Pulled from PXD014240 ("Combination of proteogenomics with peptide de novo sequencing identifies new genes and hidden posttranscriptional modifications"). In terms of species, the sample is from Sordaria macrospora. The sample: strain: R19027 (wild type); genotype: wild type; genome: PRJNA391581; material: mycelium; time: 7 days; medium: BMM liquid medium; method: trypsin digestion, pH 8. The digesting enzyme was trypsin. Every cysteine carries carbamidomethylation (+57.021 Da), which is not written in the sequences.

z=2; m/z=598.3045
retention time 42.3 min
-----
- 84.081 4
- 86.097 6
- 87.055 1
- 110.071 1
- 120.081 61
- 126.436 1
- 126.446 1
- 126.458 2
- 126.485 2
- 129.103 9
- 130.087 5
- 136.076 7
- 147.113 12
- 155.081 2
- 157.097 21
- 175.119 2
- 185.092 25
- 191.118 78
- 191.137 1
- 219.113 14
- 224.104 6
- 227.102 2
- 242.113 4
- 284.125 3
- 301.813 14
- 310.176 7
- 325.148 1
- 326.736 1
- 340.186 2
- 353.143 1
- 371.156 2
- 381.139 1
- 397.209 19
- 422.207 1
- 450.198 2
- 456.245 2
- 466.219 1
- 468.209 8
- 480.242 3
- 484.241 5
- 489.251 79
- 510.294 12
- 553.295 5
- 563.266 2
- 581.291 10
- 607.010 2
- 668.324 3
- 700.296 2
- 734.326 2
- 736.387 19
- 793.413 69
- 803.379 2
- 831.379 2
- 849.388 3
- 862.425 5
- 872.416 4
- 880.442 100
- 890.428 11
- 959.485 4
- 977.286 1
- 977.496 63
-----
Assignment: AFPSGPEISYK
Conf.: 99%
PTMs: none
Calculated monoisotopic mass: 1194.5921 Da
Error: +2.0 ppm
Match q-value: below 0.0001
Protein: FAD-binding PCMH-type domain-containing protein (SMACR_09130, A0A8S8ZHL6)
Location: 365-375
Observed mass: 1194.594 Da
Fragment matches: 84.08 immonium K-NH3, 86.10 immonium L/I, 120.08 immonium F, 129.10 y1-H2O, 130.09 y1-NH3, 136.08 immonium Y, 147.11 y1, 155.08 GP internal, 157.10 PS-CO internal, 185.09 PS internal, 191.12 a2, 219.11 b2, 224.10 PSG-H2O internal, 227.10 PE internal, 242.11 PSG internal, 284.13 GPE internal, 310.18 y2, 340.19 PEI internal, 371.16 SGPE internal, 397.21 y3, 468.21 PSGPE internal, 480.24 y9-H2O 2+, 489.25 y9 2+, 510.29 y4, 581.29 PSGPEI internal, 736.39 y6, 793.41 y7, 862.43 y8-H2O, 880.44 y8, 959.49 y9-H2O, 977.50 y9